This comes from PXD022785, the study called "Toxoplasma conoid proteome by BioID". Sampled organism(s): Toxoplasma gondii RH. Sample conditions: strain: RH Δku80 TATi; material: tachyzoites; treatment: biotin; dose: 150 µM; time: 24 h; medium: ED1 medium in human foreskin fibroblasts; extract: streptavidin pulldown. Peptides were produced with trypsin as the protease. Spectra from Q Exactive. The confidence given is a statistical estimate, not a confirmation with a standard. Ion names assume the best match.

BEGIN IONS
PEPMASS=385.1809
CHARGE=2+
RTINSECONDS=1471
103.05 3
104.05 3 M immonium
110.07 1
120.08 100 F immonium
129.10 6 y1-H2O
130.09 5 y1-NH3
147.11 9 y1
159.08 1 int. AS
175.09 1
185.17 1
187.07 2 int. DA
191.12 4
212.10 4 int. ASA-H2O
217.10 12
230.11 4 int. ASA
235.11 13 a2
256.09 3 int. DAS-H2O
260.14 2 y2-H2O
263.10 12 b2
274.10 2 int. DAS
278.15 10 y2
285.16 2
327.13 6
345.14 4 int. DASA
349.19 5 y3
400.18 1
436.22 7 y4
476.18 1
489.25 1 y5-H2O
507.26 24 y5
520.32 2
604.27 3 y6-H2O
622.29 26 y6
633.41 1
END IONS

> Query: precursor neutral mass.
A neutral mass of 768.347 Da follows from (m/z − 1.00728) × 2.

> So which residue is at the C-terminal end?
Lysine (K)

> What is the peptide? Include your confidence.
{"FDASAMK": "confident, 99%"}

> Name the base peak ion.
m/z: 120.08 | Ion: F immonium | Description: the immonium ion of phenylalanine

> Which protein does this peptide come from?
Eukaryotic porin protein (BN1205_049600, B9Q0Q9), residues 152 to 158.